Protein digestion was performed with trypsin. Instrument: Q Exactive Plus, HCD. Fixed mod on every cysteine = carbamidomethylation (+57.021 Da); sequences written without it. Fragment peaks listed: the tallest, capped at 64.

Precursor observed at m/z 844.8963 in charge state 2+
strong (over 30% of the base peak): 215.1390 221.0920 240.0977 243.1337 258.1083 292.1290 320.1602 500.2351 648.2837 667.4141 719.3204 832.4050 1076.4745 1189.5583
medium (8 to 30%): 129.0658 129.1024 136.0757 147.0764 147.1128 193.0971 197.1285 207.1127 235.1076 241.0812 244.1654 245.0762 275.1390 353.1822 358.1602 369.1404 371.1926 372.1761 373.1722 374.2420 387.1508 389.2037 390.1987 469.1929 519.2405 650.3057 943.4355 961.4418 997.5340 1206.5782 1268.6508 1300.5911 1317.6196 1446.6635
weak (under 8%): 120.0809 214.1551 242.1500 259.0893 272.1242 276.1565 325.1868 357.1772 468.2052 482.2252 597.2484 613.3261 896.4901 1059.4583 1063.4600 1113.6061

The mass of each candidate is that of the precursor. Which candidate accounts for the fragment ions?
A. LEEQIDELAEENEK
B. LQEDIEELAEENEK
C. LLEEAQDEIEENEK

Candidate A. b and y ions matched: 15 for A, 10 for B and 5 for C.

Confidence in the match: 99%
Peak annotations: 147.1128 = y1 +K; 276.1565 = y2 +E; 390.1987 = y3 +N; 519.2405 = y4 +E; 648.2837 = y5 +E; 719.3204 = y6 +A; 832.4050 = y7 +L; 961.4418 = y8 +E; 1076.4745 = y9 +D; 1189.5583 = y10 +I; 1317.6196 = y11 +Q; 1446.6635 = y12 +E; 243.1337 = b2 +LE; 372.1761 = b3 +E; 500.2351 = b4 +Q; 129.1024 = y1-18; 373.1722 = y3-17; 943.4355 = y8-18; 1300.5911 = y11-17; 650.3057 = y11-18(2+); 482.2252 = b4-18; 215.1390 = a2; 214.1551 = internal-QI-28; 240.0977 = internal-EQ-18; 242.1500 = internal-QI; 245.0762 = internal-DE; 258.1083 = internal-EQ; 353.1822 = internal-EQI-18; 357.1772 = internal-QID; 358.1602 = internal-IDE; 369.1404 = internal-EEQ-18; 371.1926 = internal-EQI; 387.1508 = internal-EEQ